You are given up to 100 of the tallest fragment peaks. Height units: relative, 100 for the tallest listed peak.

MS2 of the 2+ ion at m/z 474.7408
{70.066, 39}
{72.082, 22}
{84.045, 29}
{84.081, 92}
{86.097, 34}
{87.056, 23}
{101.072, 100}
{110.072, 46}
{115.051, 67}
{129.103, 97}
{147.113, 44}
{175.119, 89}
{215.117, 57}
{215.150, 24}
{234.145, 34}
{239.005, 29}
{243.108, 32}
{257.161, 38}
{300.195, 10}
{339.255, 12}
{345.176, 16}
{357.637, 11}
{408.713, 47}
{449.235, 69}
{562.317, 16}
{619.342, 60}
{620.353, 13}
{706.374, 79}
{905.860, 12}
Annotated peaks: 84.045: immonium Q-NH3 | 84.081: immonium K-NH3 | 86.097: immonium L/I | 87.056: a2 | 101.072: immonium Q | 115.051: b2 | 129.103: y1-H2O | 147.113: y1 | 215.117: a3 | 234.145: y2 | 243.108: b3 | 345.176: y3-NH3 | 408.713: y8-H2O++ | 449.235: y4 | 562.317: y5 | 619.342: y6 | 706.374: y7
Peptide: GGQSGLSQSK
Est. probability: 0.99
Formula: C37H65N13O16; Theoretical neutral mass: 947.4672 Da; Precursor mass error: -0.2 ppm; Cleavages seen: 7 of 9; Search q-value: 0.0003; Protein match: Lymphocyte-specific helicase (Hells, Q60848); Residues: 737-746; Organism: Mus musculus; Neutral mass: 947.467 Da

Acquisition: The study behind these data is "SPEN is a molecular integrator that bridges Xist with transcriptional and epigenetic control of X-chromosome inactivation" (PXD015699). Sample from Mus musculus. The sample: material: nuclear extract; extract: GFP-trap immunoprecipitate. For digestion, trypsin was used. MS2 spectra: HCD, acquired on Q Exactive HF-X.